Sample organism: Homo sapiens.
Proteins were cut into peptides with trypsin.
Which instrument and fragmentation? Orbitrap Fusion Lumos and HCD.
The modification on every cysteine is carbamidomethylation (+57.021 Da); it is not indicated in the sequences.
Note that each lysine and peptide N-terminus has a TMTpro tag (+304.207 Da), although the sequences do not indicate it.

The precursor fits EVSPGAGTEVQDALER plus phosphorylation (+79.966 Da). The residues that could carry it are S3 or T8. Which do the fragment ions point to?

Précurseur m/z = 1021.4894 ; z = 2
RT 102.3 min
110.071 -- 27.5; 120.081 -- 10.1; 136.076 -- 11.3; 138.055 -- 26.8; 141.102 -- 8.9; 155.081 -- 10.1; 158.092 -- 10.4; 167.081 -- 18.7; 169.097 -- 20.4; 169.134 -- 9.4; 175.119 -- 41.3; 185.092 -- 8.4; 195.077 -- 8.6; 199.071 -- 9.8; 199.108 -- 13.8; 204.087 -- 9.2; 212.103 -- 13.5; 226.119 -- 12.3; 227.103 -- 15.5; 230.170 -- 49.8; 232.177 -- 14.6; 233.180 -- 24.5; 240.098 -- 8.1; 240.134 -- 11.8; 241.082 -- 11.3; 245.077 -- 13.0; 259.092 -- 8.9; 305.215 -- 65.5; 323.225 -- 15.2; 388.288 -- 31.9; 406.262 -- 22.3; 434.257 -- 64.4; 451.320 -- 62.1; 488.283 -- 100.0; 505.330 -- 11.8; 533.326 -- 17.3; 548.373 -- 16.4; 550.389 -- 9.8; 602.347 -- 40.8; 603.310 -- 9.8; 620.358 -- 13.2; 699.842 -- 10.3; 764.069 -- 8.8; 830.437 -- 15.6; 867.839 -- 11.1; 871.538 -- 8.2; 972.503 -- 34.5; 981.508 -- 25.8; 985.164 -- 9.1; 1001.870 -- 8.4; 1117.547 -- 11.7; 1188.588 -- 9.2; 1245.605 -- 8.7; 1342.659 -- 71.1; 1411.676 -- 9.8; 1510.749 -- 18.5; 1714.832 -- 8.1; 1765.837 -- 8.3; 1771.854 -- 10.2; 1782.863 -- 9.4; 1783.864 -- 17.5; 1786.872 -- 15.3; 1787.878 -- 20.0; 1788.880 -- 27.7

The site is S3, and the peptide is written EVS[Phospho]PGAGTEVQDALER. The evidence from y10 at 1117.547, y11 at 1188.588 and y13 at 1342.659 fits S3 and not T8.

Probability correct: 99%
Ion assignments:
ion	m/z
y1-NH3	158.092
y1	175.119
int PGA	226.119
cleaved tag	305.215
a1	406.262
b1	434.257
y4	488.283
a2	505.330
b2	533.326
b3-H3PO4	602.347
y5	603.310
y7	830.437
prec-H3PO4^2	972.503
y10	1117.547
y11	1188.588
y12	1245.605
y13	1342.659
y14-H3PO4	1411.676
y15-H3PO4	1510.749